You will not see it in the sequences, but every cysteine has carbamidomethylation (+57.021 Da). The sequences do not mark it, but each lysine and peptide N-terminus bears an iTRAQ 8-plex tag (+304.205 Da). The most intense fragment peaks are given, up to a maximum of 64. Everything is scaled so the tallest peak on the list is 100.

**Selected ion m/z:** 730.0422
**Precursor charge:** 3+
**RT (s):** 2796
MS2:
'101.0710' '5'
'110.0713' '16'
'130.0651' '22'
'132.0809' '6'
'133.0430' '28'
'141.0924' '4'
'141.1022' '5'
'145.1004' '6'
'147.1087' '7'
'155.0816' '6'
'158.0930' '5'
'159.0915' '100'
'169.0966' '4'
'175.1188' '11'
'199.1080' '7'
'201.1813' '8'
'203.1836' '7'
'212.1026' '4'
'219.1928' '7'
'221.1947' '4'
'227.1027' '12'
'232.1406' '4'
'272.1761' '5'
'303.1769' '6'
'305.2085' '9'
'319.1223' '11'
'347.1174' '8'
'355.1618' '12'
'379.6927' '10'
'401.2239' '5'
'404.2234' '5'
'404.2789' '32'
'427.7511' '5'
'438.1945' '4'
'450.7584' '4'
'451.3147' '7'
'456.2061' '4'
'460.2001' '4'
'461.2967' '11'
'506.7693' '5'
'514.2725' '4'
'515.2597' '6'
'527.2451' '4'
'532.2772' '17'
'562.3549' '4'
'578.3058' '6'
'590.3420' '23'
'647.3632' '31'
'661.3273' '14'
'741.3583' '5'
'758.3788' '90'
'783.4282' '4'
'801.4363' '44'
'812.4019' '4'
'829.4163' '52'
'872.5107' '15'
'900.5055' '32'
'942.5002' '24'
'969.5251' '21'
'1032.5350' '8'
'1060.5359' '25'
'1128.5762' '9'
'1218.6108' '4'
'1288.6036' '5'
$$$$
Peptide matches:
#1 VGEGPGVCWLAPEQTAGR (confident, 99%)
Mods: only the fixed ones | Formula: C88[13C]7H150N27[15N]O29S | Theoretical neutral mass: 2187.1049 Da | Precursor mass error: -0.1 ppm | Intensity explained: 81% | Bonds covered: 16 of 17 | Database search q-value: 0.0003
Fragment ions: 101.07 [immonium Q]; 133.04 [immonium C(cam)]; 141.10 [int. AP-28]; 155.08 [int. GP]; 158.09 [y1-17]; 159.09 [immonium W]; 169.10 [int. AP]; 175.12 [y1]; 199.11 [int. PE-28]; 212.10 [int. GPG]; 227.10 [int. PE]; 232.14 [y2]; 303.18 [y3]; 319.12 [int. CW-28]; 347.12 [int. CW]; 355.16 [int. PEQ]; 379.69 [y7^2+]; 404.22 [y4]; 404.28 [b1]; 456.21 [int. PEQT]; 460.20 [int. CWL]; 461.30 [b2]; 514.27 [y5-18]; 515.26 [y5-17]; 527.25 [int. PEQTA]; 532.28 [y5]; 562.35 [a3]; 590.34 [b3]; 647.36 [b4]; 661.33 [y6]; 741.36 [y7-17]; 758.38 [y7]; 783.43 [b6-18]; 801.44 [b6]; 829.42 [y8]; 872.51 [a7]; 900.51 [b7]; 942.50 [y9]; 1032.54 [a8]; 1060.54 [b8]; 1128.58 [y10]; 1288.60 [y11]

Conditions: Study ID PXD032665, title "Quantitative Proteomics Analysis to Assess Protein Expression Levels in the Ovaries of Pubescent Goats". The biological source of the sample is Capra hircus. Conditions of this sample: strain: Anhui white goat; material: ovary; itraq mix: prepubertal and pubertal ovaries. Peptides were produced with trypsin as the protease. Analysis was carried out on Q Exactive HF.